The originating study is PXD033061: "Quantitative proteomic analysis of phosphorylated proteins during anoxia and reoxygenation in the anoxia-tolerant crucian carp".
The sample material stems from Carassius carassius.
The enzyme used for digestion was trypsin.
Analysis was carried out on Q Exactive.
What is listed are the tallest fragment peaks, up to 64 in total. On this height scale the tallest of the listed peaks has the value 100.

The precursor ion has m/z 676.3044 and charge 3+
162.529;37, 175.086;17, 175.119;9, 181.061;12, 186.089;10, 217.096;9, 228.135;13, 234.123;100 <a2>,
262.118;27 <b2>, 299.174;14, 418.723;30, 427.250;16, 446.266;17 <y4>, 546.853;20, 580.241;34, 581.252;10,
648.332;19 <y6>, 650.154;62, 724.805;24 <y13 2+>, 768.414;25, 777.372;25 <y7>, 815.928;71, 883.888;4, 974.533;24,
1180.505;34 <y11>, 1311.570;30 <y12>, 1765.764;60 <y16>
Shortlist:
1) NFAFVHMSNSDEAMDAIK (confidence 90%)
Molecular formula: C87H131N23O29S2
Monoisotopic mass: 2025.8924 Da
Cleavages seen: 7 of 17
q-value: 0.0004
Protein match: RNA-binding protein 4.1-like (LOC113105743, A0A6P6PPX8)
Residues: 111-128